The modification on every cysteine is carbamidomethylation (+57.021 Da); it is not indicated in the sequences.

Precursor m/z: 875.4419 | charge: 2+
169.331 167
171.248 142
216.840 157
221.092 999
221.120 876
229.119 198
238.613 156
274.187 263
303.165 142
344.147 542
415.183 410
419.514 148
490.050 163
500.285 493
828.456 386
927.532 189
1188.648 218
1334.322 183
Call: (fo)-SIDAFNFVSQLPEVR
P(correct): 70%
Runners-up: S(fo)IDAFNFVSQLPEVR (confidence 20%)
The doubt is over which residue is modified.
Organism: Toxoplasma gondii
Fragment ions (first sequence):
  229.119 b2
  274.187 y2
  344.147 b3
  415.183 b4
  500.285 y4
  828.456 y7
  927.532 y8
  1188.648 y10

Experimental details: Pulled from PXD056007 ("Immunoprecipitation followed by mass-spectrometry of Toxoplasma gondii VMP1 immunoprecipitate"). Origin (species): Toxoplasma gondii RH. Sample details: strain: RH TIR1; material: tachyzoites grown in human foreskin fibroblasts; genotype: VMP1 auxin-inducible degron, HA-tagged; treatment: no auxin (IAA); time: 48 h post-infection; extract: anti-HA immunoprecipitate. The proteins had been digested by trypsin. Setup: Q Exactive HF, HCD.